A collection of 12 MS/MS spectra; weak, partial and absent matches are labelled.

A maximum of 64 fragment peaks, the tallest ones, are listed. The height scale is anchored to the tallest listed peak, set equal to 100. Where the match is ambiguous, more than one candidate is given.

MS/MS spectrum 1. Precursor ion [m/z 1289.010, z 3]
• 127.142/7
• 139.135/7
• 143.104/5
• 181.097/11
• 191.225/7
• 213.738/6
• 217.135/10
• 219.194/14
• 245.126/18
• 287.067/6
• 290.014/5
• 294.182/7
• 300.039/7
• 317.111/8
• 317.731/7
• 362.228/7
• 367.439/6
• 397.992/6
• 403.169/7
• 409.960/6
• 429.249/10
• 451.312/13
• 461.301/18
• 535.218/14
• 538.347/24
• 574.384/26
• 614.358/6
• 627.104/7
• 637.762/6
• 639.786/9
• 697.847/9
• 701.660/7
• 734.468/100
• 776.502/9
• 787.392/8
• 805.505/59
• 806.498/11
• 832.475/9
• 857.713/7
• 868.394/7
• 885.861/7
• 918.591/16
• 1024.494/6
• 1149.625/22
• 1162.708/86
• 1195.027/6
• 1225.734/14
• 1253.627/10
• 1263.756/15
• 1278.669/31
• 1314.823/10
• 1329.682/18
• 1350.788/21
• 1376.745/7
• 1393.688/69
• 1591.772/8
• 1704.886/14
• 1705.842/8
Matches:
#1 (+304.21)-GVLGSNM(+15.99)GLEDPTLLSNDFAYSTPFIAPVSK(+304.21)	99%
Calculated monoisotopic mass: 3864.0117 Da | Source protein: Uncharacterized protein (PHATRDRAFT_44924, B7FW47) | Species: Phaeodactylum tricornutum
Matched peaks:
245.126,int PF
362.228,b1
429.249,int PFIA
451.312,y1
461.301,b2
538.347,y2
574.384,b3
734.468,y4
805.505,y5
832.475,b6
918.591,y6
1149.625,b9
1162.708,y8
1263.756,y9
1278.669,b10
1329.682,b11-CH4SO
1350.788,y10
1393.688,b11
1591.772,b13
1704.886,b14

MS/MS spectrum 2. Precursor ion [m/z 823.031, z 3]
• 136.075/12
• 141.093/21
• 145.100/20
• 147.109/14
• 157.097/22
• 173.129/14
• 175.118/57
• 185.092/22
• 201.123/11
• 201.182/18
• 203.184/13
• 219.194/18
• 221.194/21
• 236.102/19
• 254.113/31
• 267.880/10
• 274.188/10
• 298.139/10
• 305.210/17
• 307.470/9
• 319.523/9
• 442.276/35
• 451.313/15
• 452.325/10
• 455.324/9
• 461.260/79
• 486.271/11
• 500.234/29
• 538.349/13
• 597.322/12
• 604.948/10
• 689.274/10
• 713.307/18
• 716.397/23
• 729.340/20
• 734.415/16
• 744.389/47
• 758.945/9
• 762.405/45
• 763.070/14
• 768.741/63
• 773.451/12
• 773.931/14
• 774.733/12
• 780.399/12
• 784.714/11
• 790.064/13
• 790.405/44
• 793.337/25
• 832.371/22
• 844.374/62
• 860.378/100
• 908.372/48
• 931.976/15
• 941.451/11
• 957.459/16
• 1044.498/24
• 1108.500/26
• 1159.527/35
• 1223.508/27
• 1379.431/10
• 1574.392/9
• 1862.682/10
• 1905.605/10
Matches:
#1 (+304.21)-SS(+79.97)PGFPSSLDSIDNEEM(+15.99)VR	85%
#2 (+304.21)-S(+79.97)SPGFPSSLDSIDNEEM(+15.99)VR	10%
The site of the modification is ambiguous.
Calculated monoisotopic mass: 2466.0929 Da | Source protein: RING-type domain-containing protein (PHATRDRAFT_43132, B7FQR0) | Species: Phaeodactylum tricornutum
Matched peaks for the first candidate:
175.118,y1
274.188,y2
305.210,whole tag
461.260,b2-H3PO4
500.234,int PSSLD
713.307,b4
762.405,b5-H3PO4
793.337,y6
844.374,y7-CH4SO
860.378,b5
908.372,y7
957.459,y8-CH4SO
1108.500,y9
1223.508,y10

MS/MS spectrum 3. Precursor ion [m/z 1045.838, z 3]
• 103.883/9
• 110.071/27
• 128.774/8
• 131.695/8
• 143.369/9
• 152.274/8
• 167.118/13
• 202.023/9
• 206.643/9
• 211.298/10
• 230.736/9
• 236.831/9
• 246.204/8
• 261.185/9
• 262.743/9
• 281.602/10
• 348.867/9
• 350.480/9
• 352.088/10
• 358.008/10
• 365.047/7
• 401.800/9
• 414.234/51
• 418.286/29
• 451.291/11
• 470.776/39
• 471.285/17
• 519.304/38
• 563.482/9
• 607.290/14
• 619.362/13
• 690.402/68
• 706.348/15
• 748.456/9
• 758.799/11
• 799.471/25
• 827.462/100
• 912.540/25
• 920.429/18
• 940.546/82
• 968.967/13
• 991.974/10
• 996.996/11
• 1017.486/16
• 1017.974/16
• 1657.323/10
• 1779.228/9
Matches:
#1 (+304.21)-ISNAHLPPPPM(+15.99)APTSGGGM(+15.99)S(+79.97)LTNTGGTR	30%
#2 (+304.21)-ISNAHLPPPPM(+15.99)APTS(+79.97)GGGM(+15.99)SLTNTGGTR	20%
#3 (+304.21)-ISNAHLPPPPM(+15.99)APT(+79.97)SGGGM(+15.99)SLTNTGGTR	5%
The site of the modification is ambiguous.
Matched peaks for the first candidate:
110.071,H immonium
414.234,b5++
470.776,b6++
519.304,b7++
607.290,int PPPPM(+15.99)A
619.362,b3
690.402,b4
706.348,y7
799.471,a5
827.462,b5
940.546,b6

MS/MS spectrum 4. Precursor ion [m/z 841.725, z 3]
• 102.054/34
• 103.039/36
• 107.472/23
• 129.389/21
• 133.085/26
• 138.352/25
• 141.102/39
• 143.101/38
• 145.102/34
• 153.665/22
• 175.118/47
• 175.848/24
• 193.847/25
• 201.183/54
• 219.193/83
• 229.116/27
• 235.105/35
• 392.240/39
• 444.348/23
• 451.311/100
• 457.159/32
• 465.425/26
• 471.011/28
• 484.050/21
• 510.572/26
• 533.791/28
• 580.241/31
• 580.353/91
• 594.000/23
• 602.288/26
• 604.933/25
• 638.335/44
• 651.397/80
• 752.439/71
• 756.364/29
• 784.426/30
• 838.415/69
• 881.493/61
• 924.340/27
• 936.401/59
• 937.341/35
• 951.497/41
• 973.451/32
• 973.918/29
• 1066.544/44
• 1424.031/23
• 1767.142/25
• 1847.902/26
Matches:
#1 (+304.21)-SYT(+79.97)AELDESDFETAEK(+304.21)	98%
Calculated monoisotopic mass: 2522.1563 Da | Source protein: Phosphofructokinase domain-containing protein (PTTT1_LOCUS18277, A0A8J9S3Q8) | Species: Phaeodactylum tricornutum
Matched peaks:
102.054,E immonium
392.240,b1
451.311,y1
580.353,y2
638.335,b3-H3PO4
651.397,y3
752.439,y4
838.415,b5-H3PO4
881.493,y5
936.401,b5
951.497,b6-H3PO4
1066.544,b7-H3PO4

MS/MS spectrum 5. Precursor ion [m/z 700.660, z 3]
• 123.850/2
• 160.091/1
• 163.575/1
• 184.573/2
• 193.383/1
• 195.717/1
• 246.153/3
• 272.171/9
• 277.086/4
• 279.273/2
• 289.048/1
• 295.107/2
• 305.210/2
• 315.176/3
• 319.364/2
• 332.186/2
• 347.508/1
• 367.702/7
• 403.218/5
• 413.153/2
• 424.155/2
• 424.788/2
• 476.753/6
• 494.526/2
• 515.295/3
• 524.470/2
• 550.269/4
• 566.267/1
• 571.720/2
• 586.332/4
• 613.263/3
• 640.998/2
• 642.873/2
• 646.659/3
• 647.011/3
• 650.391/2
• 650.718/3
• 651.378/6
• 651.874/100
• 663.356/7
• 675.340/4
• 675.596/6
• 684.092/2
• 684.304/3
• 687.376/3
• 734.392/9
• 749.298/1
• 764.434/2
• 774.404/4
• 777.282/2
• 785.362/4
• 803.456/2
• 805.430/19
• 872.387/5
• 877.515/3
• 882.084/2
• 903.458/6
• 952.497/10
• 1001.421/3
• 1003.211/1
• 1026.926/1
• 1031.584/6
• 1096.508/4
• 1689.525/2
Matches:
#1 (+304.21)-SEAAAAFM(+15.99)ESTATVS(+79.97)AR	98%
Calculated monoisotopic mass: 2098.9549 Da | Source protein: Serine protease (PTTT1_LOCUS47132, A0A8J9T5B6) | Species: Phaeodactylum tricornutum
Matched peaks:
246.153,y2
305.210,whole tag
315.176,y3-H3PO4
413.153,y3
515.295,y5-H3PO4
586.332,y6-H3PO4
613.263,y5
663.356,b4
684.304,y6
687.376,y7-H3PO4
734.392,b5
774.404,y8-H3PO4
805.430,b6
872.387,y8
903.458,y9-H3PO4
952.497,b7
1001.421,y9

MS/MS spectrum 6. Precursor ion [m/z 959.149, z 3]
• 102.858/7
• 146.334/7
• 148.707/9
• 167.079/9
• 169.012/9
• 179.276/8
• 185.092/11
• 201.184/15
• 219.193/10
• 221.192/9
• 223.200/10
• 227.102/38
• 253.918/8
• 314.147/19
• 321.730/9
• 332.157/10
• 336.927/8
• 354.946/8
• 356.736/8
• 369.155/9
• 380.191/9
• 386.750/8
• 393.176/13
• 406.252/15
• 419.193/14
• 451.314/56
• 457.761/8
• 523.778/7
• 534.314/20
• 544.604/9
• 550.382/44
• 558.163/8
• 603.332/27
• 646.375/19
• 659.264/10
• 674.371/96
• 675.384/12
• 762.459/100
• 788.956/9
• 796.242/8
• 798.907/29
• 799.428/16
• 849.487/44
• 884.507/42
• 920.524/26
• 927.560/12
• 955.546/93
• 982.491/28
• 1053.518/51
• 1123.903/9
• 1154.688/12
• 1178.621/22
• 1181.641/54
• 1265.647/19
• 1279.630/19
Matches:
#1 (+304.21)-TQS(+79.97)APIAPEPSFSGGGSASPDVK(+304.21)	99%
Calculated monoisotopic mass: 2874.4262 Da | Source protein: Chloride channel protein (PHATRDRAFT_47784, B7G4W5) | Species: Phaeodactylum tricornutum
Matched peaks:
167.079,int PS-H2O
185.092,int PS
227.102,int PE
314.147,int PSF-H2O
332.157,int PSF
406.252,b1
451.314,y1
534.314,b2
550.382,y2
603.332,b3-H3PO4
674.371,b4-H3PO4
762.459,y4
798.907,y14++
849.487,y5
884.507,b6-H3PO4
920.524,y6
955.546,b7-H3PO4
982.491,b6
1053.518,b7
1178.621,y10
1181.641,b9-H3PO4
1265.647,y11

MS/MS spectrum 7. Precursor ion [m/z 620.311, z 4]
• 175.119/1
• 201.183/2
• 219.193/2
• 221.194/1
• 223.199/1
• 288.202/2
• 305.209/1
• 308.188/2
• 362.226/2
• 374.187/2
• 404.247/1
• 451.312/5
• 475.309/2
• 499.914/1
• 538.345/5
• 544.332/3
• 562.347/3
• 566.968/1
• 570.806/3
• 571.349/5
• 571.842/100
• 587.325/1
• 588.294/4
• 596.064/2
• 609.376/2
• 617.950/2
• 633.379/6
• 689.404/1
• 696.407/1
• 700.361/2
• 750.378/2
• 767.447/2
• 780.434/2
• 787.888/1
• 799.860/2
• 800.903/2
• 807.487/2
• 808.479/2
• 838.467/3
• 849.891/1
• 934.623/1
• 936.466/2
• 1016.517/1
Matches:
#1 (+304.21)-GLSAFTTTM(+15.99)HHS(+79.97)PTASK(+304.21)	80%
#2 (+304.21)-GLSAFTT(+79.97)TM(+15.99)HHSPTASK(+304.21)	10%
#3 (+304.21)-GLSAFTTT(+79.97)M(+15.99)HHSPTASK(+304.21)	5%
The site of the modification is ambiguous.
Source protein: Uncharacterized protein (PHATRDRAFT_44308, B7FTN3) | Species: Phaeodactylum tricornutum
Matched peaks for the first candidate:
305.209,whole tag
362.226,b1
404.247,y5++
451.312,y1
475.309,b2
538.345,y2
544.332,b3-H2O
562.347,b3
609.376,y3
633.379,b4
750.378,y11-H3PO4++
780.434,b5
800.903,y12-H3PO4++
807.487,y5
849.891,y12++

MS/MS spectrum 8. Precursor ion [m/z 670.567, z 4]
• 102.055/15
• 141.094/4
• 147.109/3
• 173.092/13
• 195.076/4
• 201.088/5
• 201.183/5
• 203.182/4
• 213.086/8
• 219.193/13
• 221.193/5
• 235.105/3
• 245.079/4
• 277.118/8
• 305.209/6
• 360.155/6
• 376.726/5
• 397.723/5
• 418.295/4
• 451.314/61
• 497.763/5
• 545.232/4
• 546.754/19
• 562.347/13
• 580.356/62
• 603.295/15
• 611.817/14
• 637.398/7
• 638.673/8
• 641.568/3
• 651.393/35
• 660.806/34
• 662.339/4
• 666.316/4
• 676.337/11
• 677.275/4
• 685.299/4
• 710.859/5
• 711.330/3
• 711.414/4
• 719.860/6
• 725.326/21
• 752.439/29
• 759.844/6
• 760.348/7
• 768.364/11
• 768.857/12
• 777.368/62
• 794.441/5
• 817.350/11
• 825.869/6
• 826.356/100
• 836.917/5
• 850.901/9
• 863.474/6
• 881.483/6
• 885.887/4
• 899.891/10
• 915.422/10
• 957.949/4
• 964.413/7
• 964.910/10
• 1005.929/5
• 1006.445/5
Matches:
#1 (+304.21)-RSYT(+79.97)AELDESDFETAEK(+304.21)	80%
#2 (+304.21)-RS(+79.97)YTAELDESDFETAEK(+304.21)	15%
The site of the modification is ambiguous.
Source protein: Phosphofructokinase domain-containing protein (PTTT1_LOCUS18277, A0A8J9S3Q8) | Species: Phaeodactylum tricornutum
Matched peaks for the first candidate:
102.055,E immonium
173.092,int TA
201.088,int AE
277.118,int FE
305.209,whole tag
376.726,y4++
397.723,b4-H3PO4++
451.314,y1
497.763,b6-H3PO4++
546.754,b6++
562.347,y2-H2O
580.356,y2
603.295,b7++
611.817,b8-H3PO4++
651.393,y3
660.806,b8++
666.316,precursor-NH3++++
676.337,b9-H3PO4++
711.414,b3
719.860,b10-H3PO4++
725.326,b9++
752.439,y4
759.844,b10-H2O++
760.348,b10-H2O++ 13C
777.368,b11-H3PO4++
794.441,b4-H3PO4
817.350,b11-H2O++
826.356,b11++
850.901,b12-H3PO4++
863.474,y5-H2O
881.483,y5
899.891,b12++
915.422,b13-H3PO4++
964.413,b13++
964.910,b13++ 13C
1005.929,b14-H2O++

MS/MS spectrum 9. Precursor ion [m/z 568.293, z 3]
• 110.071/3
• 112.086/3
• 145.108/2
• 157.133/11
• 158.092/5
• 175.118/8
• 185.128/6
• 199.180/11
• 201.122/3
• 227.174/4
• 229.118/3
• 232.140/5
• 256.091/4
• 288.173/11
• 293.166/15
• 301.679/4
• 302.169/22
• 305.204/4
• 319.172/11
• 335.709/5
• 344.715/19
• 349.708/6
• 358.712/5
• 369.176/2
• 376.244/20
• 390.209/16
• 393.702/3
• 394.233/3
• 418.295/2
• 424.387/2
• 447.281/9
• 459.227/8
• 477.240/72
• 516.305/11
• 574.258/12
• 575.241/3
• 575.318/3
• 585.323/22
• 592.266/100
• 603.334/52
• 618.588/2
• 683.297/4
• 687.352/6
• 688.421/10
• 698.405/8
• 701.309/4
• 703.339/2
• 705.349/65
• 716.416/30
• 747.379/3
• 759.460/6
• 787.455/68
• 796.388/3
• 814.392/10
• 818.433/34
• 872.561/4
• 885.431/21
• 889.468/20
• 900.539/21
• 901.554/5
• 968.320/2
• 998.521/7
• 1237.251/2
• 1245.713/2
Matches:
#1 (+304.21)-AAS(+79.97)SLALLDSASGR	95%
Calculated monoisotopic mass: 1701.8605 Da | Source protein: Protein HIRA (PHATR_33295, B5Y4W6) | Species: Phaeodactylum tricornutum
Matched peaks:
112.086,R-NH3 immonium
157.133,int LA-CO
158.092,y1-NH3
175.118,y1
185.128,int LA
199.180,int LL-CO
201.122,int SL
227.174,int LL
229.118,int LD
232.140,y2
319.172,y3
376.244,b1
390.209,y4
447.281,b2
459.227,y5-H2O
477.240,y5
516.305,b3-H3PO4
574.258,y6-H2O
575.241,y6-NH3
592.266,y6
603.334,b4-H3PO4
683.297,b4-H2O
687.352,y7-H2O
701.309,b4
705.349,y7
716.416,b5-H3PO4
787.455,b6-H3PO4
796.388,b5-H2O
814.392,b5
818.433,y8
885.431,b6
889.468,y9
900.539,b7-H3PO4
998.521,b7

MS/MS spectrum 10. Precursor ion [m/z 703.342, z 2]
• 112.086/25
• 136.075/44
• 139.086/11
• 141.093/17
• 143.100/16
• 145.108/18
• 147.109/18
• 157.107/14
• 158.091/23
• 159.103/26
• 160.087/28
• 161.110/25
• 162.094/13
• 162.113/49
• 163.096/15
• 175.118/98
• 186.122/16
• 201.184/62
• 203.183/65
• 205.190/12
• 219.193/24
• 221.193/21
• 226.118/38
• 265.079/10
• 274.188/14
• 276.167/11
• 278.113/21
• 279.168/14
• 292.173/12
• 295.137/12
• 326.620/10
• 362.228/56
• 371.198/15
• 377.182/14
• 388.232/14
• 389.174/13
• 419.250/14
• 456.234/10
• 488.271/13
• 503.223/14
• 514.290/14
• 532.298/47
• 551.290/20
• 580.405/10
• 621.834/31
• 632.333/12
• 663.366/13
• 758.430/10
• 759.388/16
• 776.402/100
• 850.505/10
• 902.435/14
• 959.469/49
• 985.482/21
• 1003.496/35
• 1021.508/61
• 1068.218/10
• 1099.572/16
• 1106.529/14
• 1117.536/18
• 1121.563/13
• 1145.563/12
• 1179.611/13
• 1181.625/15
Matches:
#1 (+304.21)-GTS(+79.97)PQYNVR	95%
Calculated monoisotopic mass: 1404.6705 Da | Source protein: Pas-domain protein (PTTT1_LOCUS52797, A0A8J9TZM5) | Species: Phaeodactylum tricornutum
Matched peaks:
112.086,R-NH3 immonium
136.075,Y immonium
157.107,y1-H2O
158.091,y1-NH3
175.118,y1
274.188,y2
362.228,b1
371.198,y3-NH3
377.182,int YNV
388.232,y3
503.223,int PQYN
532.298,b3-H3PO4
551.290,y4
759.388,y6-NH3
776.402,y6

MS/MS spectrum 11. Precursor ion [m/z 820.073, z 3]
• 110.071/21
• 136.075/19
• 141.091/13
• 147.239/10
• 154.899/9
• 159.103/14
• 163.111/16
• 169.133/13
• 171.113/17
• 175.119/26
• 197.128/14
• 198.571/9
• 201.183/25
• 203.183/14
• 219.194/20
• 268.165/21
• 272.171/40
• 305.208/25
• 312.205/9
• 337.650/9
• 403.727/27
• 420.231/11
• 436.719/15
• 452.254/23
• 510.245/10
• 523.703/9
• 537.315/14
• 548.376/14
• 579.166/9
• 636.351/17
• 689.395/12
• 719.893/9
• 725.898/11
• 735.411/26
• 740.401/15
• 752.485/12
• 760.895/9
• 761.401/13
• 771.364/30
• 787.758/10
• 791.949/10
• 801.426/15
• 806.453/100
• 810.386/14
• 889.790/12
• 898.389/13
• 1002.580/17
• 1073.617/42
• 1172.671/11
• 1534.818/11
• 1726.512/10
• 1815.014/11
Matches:
#1 (+304.21)-TETVAPVAVATTDTSSPSS(+79.97)PR	35%
#2 (+304.21)-TETVAPVAVATTDTSS(+79.97)PSSPR	15%
#3 (+304.21)-TETVAPVAVATTDTS(+79.97)SPSSPR	10%
#4 (+304.21)-TETVAPVAVATT(+79.97)DTSSPSSPR	10%
The site of the modification is ambiguous.
Matched peaks for the first candidate:
175.119,y1
268.165,int VAP
272.171,y2
636.351,b3
735.411,b4
806.453,b5
1002.580,b7
1073.617,b8
1172.671,b9

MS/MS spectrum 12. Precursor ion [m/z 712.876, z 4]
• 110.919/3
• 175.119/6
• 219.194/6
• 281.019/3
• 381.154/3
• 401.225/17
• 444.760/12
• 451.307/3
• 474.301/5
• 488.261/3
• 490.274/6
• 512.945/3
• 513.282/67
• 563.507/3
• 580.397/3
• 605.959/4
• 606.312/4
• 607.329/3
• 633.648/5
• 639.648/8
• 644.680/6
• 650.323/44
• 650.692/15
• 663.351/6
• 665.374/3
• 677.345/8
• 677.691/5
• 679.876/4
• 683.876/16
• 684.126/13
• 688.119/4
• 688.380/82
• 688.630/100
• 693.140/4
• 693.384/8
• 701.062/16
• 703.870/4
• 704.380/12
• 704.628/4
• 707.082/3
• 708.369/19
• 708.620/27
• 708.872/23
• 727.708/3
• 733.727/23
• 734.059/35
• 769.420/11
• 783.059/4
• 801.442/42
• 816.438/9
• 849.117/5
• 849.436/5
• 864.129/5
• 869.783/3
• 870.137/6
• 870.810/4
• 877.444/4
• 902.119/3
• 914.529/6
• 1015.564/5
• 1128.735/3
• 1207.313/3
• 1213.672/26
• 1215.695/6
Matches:
#1 (+304.21)-ETDTRK(+304.21)ES(+79.97)PTTLPTESVLR	95%
Calculated monoisotopic mass: 2847.4840 Da | Source protein: SUN domain-containing protein (PHATR_46912, B5Y466) | Species: Phaeodactylum tricornutum
Matched peaks:
175.119,y1
401.225,y7++
474.301,y4
490.274,b7+++
607.329,y11++
650.323,b3
688.380,precursor-H3PO4++++
688.630,precursor-H3PO4++++ 13C
704.380,y6
708.369,precursor-H2O++++
708.620,precursor-NH3++++
708.872,precursor-NH3++++ 13C
733.727,y16+++
734.059,y16+++ 13C
769.420,b8-H3PO4++
801.442,y7
914.529,y8
1015.564,y9
1213.672,y11

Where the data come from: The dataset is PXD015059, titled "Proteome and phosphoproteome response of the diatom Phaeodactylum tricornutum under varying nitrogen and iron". Origin (species): Phaeodactylum tricornutum. The protein sample was treated with trypsin for digestion. Spectra from LTQ Orbitrap Velos.